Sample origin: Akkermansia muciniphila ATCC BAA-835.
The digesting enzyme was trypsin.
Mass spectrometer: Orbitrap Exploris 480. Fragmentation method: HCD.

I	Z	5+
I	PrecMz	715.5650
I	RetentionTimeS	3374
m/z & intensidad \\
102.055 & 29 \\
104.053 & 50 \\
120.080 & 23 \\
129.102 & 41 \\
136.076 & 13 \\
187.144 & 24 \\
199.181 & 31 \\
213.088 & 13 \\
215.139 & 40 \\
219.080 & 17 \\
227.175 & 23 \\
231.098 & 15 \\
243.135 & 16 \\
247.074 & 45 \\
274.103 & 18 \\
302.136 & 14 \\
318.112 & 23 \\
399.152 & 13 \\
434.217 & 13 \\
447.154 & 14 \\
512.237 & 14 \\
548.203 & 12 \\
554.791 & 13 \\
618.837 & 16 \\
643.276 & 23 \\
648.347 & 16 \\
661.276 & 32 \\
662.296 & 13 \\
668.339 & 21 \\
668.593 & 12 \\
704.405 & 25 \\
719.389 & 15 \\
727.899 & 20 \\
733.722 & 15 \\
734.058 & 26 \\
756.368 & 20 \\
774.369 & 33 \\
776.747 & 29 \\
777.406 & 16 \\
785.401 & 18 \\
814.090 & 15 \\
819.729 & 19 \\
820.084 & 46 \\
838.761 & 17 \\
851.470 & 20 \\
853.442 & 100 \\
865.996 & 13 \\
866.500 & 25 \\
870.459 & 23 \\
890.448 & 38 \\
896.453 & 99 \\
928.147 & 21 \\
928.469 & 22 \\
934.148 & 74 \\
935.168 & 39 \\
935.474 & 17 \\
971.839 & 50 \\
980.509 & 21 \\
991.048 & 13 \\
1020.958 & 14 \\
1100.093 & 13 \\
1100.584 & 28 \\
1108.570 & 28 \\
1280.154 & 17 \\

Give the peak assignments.
y7 (704.405), y8 +F (851.470), y9 +E (980.509), y10 +Q (1108.570), y10^2 (554.791), y11^2 +K (618.837), y13^2 +FA (727.899), y14^2 +D (785.401), y16^2 +AV (870.459), y18^2 +LK (991.048), y20^2 +SM (1100.093), y20^3 (733.722), y21^3 +E (776.747), y23^3 +TE (853.442), y24^3 +E (896.453), y25^3 +L (934.148), y26^3 +L (971.839), b2 +MD (247.074), b3 +A (318.112), b4 +E (447.154), b5 +T (548.203), b6 +L (661.276), b7 +L (774.369), y1-18 (129.102), y13-17^2 (719.389), b6-18 (643.276), b7-18 (756.368), a2 (219.080), internal-TL-28 (187.144), internal-LL-28 (199.181), internal-ET-18 (213.088), internal-TL (215.139), internal-LL (227.175), internal-ET (231.098), internal-LE (243.135), internal-AET (302.136), immonium E (102.055), immonium M (104.053), immonium F (120.080), y20^3+i (734.058), y20^2+i (1100.584)

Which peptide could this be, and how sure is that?
MDAETLLLETEESMLKAVDFAKQEFSGVRTGK
Conf.: 0.99

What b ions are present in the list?
b2, b3, b4, b5, b6 and b7.

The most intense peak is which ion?
Ion y23^3 is the peak at m/z 853.442: the last 23 residues (TEESMLKAVDFAKQEFSGVRTGK), charge 3+.